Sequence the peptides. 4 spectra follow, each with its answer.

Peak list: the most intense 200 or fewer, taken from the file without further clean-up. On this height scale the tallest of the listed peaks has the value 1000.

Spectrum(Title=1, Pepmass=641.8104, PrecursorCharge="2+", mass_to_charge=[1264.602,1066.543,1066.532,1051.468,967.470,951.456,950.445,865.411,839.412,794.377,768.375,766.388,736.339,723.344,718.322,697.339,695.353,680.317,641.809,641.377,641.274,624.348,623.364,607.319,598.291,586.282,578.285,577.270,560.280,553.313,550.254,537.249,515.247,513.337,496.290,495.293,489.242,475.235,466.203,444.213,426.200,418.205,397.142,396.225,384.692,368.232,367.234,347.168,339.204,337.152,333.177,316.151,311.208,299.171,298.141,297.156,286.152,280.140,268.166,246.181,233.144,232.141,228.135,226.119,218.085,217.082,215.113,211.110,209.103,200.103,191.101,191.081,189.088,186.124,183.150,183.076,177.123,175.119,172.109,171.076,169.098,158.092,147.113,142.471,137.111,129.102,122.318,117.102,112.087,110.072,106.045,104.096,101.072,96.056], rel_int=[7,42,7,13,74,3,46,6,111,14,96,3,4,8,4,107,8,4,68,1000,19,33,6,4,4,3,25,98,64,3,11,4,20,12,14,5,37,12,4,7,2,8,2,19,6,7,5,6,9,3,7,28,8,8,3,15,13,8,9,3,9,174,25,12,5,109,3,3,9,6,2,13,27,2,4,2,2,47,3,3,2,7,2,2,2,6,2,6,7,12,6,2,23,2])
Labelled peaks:
  175.119 y(1) +R
  232.141 y(2) +G
  347.168 y(3) +D
  418.205 y(4) +A
  489.242 y(5) +A
  560.280 y(6) +A
  697.339 y(7) +H
  768.375 y(8) +A
  384.692 y(8)++
  839.412 y(9) +A
  967.470 y(10) +Q
  1066.543 y(11) +V
  598.291 y(12)++ +E
  217.082 b(2) +SE
  316.151 b(3) +V
  444.213 b(4) +Q
  515.247 b(5) +A
  586.282 b(6) +A
  723.344 b(7) +H
  794.377 b(8) +A
  865.411 b(9) +A
  158.092 y(1)-NH3
  215.113 y(2)-NH3
  680.317 y(7)-NH3
  950.445 y(10)-NH3
  475.235 y(10)-H2O++
  298.141 b(3)-H2O
  426.200 b(4)-H2O
  189.088 a(2)
  695.353 a(7)
  766.388 a(8)
  641.809 prec++
  172.109 internal QA-CO
  200.103 internal QA
  209.103 internal AH
  228.135 internal VQ
  280.140 internal AAH
  299.171 internal VQA
  101.072 imm(Q)
  110.072 imm(H)
  112.087 imm(R-NH3)
  218.085 b(2) 13C
  233.144 y(2) 13C
  951.456 y(10)-NH3 13C
Peptide call: SEVQAAHAAADGR
Confidence in the match: confident
Monoisotopic mass: 1281.6062 Da | Taxon: Streptomyces rimosus | Order not shown by the fragments: none

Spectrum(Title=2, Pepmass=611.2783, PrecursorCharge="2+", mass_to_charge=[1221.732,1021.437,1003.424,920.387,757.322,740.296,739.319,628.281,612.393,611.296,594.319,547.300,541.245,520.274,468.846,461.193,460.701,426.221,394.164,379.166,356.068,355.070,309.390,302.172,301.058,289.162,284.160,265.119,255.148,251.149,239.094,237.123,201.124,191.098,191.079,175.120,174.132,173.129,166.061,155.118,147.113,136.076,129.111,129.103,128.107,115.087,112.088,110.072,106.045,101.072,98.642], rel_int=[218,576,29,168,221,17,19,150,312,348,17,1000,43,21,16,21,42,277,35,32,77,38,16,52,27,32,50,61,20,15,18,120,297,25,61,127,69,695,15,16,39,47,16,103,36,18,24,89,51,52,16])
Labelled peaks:
  175.120 y(1) +R
  289.162 y(3) +GG
  426.221 y(4) +H
  541.245 y(5) +D
  628.281 y(6) +S
  757.322 y(7) +E
  379.166 y(7)++
  920.387 y(8) +Y
  460.701 y(8)++
  1021.437 y(9) +T
  201.124 b(2) +TV
  302.172 b(3) +T
  739.319 y(7)-H2O
  740.296 y(7)-NH3
  1003.424 y(9)-H2O
  284.160 b(3)-H2O
  173.129 a(2)
  237.123 internal TY-CO
  265.119 internal TY
  394.164 internal TYE
  110.072 imm(H)
  112.088 imm(R-NH3)
  136.076 imm(Y)
  174.132 a(2) 13C
Peptide call: TVTYESDHGGR
Confidence in the match: confident
Monoisotopic mass: 1220.5422 Da | Taxon: Streptomyces rimosus | Order not shown by the fragments: T1-V2

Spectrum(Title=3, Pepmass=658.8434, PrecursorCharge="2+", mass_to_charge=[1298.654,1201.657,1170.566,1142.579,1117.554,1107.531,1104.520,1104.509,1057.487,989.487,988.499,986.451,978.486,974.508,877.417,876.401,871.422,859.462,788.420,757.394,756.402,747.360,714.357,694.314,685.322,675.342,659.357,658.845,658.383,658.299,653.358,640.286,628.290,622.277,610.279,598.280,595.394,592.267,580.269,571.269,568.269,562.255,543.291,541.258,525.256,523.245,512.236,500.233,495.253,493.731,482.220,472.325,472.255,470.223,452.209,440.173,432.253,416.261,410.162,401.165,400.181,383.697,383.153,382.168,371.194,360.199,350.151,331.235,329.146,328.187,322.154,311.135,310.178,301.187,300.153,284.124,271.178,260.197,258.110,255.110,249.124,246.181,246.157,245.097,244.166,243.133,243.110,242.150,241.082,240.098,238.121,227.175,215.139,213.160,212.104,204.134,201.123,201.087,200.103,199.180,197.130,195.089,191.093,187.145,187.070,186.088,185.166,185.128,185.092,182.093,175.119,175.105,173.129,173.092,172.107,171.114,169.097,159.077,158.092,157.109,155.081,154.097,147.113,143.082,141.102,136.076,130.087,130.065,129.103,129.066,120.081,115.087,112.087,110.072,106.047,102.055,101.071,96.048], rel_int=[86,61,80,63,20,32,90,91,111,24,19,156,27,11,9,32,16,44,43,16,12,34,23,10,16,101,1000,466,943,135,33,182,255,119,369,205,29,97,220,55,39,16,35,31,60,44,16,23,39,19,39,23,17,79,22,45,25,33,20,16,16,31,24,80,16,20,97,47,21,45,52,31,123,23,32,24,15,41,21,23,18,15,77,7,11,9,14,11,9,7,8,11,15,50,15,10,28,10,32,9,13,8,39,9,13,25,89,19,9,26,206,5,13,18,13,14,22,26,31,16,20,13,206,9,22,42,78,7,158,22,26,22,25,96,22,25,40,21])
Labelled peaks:
  147.113 y(1) +K
  260.197 y(2) +L
  331.235 y(3) +A
  360.199 y(7)++
  974.508 y(10) +PGT
  1201.657 y(12) +RA
  685.322 b(7)
  871.422 b(9) +VS
  986.451 b(10) +D
  493.731 b(10)++
  1057.487 b(11) +A
  1170.566 b(12) +L
  129.103 y(1)-H2O
  130.087 y(1)-NH3
  859.462 y(9)-H2O
  255.110 b(2)-NH3
  383.697 b(8)-H2O++
  1142.579 a(12)
  658.845 prec++
  112.087 imm(R-NH3)
Peptide call: DRAPGTSVSDALK
Confidence in the match: confident
Monoisotopic mass: 1315.6732 Da | Taxon: Streptomyces rimosus | Order not shown by the fragments: R2-A3, P4-T6, V8-S9

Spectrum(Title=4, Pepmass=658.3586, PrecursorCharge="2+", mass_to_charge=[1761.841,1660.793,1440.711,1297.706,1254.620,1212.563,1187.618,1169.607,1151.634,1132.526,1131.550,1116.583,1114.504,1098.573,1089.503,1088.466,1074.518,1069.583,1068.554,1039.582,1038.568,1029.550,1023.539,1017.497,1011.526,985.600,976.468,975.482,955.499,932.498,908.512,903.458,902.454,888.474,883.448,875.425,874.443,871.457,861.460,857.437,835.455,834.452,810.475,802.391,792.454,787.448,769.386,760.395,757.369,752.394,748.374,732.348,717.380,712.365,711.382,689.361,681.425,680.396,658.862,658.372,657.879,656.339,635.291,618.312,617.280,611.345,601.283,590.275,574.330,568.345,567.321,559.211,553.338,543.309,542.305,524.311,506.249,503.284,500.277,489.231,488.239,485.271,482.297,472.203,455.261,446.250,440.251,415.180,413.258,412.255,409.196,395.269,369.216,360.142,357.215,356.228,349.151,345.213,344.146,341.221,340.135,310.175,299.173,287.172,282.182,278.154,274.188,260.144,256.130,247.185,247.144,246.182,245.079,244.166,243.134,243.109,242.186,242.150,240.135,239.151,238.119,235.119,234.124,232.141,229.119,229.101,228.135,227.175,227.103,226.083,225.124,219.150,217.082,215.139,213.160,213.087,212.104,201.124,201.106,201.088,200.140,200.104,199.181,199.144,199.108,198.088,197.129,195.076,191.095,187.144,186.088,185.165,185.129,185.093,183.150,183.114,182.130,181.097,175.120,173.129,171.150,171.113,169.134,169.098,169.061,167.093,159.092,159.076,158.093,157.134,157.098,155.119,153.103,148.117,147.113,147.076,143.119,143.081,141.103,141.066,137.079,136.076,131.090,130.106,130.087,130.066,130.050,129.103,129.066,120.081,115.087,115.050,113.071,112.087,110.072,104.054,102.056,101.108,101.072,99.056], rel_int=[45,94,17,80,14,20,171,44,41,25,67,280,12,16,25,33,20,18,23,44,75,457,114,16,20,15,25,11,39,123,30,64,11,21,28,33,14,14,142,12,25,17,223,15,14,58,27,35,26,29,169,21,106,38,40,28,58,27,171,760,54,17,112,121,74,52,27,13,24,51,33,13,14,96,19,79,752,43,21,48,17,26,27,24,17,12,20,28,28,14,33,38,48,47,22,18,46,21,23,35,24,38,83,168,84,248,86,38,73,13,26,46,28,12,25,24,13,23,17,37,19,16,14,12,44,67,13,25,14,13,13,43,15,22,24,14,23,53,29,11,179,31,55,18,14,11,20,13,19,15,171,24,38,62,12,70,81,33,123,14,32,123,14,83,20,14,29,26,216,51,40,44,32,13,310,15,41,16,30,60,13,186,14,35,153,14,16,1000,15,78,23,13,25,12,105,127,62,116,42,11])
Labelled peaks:
  147.113 y(1) +K
  278.154 y(2) +M
  409.196 y(3) +M
  506.249 y(4) +P
  635.291 y(5) +E
  748.374 y(6) +L
  861.460 y(7) +L
  932.498 y(8) +A
  1029.550 y(9) +P
  1116.583 y(10) +S
  1187.618 y(11) +A
  200.140 b(2) +KA
  287.172 b(3) +S
  455.261 b(5) +PA
  568.345 b(6) +L
  681.425 b(7) +L
  341.221 b(7)++
  810.475 b(8) +E
  1038.568 b(10) +PM
  1169.607 b(11) +M
  129.103 y(1)-H2O
  130.087 y(1)-NH3
  260.144 y(2)-H2O
  488.239 y(4)-H2O
  617.280 y(5)-H2O
  1098.573 y(10)-H2O
  182.130 b(2)-H2O
  183.114 b(2)-NH3
  101.108 a(1)
  141.066 internal AS-H2O
  141.103 internal PA-CO
  157.098 internal SP-CO
  157.134 internal AL-CO
  159.076 internal AS
  169.098 internal PA
  185.093 internal SP
  185.129 internal AL
  199.108 internal EP-CO
  199.181 internal LL-CO
  201.106 internal PM-CO
  215.139 internal LE-CO
  225.124 internal LE-H2O
  227.103 internal EP
  227.175 internal LL
  229.101 internal PM
  238.119 internal ASP-H2O
  243.134 internal LE
  256.130 internal ASP
  282.182 internal PAL
  360.142 internal PMM
  369.216 internal SPAL
  395.269 internal PALL
  524.311 internal PALLE
  102.056 imm(E)
  104.054 imm(M)
  131.090 y(1)-NH3 13C
  148.117 y(1) 13C
Peptide call: KASPALLEPMMK
Confidence in the match: confident
Monoisotopic mass: 1314.7040 Da | Taxon: Streptomyces rimosus | Order not shown by the fragments: none

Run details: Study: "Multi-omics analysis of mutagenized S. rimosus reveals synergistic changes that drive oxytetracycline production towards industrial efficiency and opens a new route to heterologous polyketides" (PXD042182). The analysed material came from Streptomyces rimosus subsp. rimosus. The proteins were cleaved with trypsin. Mass spectrometer: Q Exactive HF. Fragment m/z values are singly charged equivalents where a charge could be assigned, and as recorded otherwise.